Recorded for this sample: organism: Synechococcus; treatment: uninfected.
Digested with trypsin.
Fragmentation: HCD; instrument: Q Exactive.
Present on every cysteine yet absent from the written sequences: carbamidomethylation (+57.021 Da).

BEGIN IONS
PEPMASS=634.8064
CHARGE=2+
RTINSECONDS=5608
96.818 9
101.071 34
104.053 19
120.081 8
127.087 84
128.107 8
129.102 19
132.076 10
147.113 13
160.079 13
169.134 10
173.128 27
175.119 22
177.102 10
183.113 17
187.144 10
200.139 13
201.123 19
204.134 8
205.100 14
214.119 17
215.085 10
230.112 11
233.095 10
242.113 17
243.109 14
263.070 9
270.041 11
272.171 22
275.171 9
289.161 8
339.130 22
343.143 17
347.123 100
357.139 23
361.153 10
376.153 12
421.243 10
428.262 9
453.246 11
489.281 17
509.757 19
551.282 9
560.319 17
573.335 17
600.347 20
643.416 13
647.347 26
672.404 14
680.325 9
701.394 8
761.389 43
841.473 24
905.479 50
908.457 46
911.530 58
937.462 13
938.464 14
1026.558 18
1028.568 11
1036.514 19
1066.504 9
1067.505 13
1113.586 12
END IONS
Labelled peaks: 101.071 (imm(Q)), 104.053 (imm(M)), 120.081 (imm(F)), 175.119 (y1+), 205.100 (a2+), 215.085 (b2-H2O+), 233.095 (b2+), 289.161 (y2+), 343.143 (b3-H2O+), 361.153 (b3+), 489.281 (y4+), 509.757 (y9-H2O++), 560.319 (y5+), 647.347 (y6+), 761.389 (y7+), 908.457 (y8+), 1036.514 (y9+)
Call: MTQFNSASLNR (0.99)
Modified residues: none
Precursor mass error: +0.3 ppm
Matched intensity: 28%
Measured neutral mass: 1267.598 Da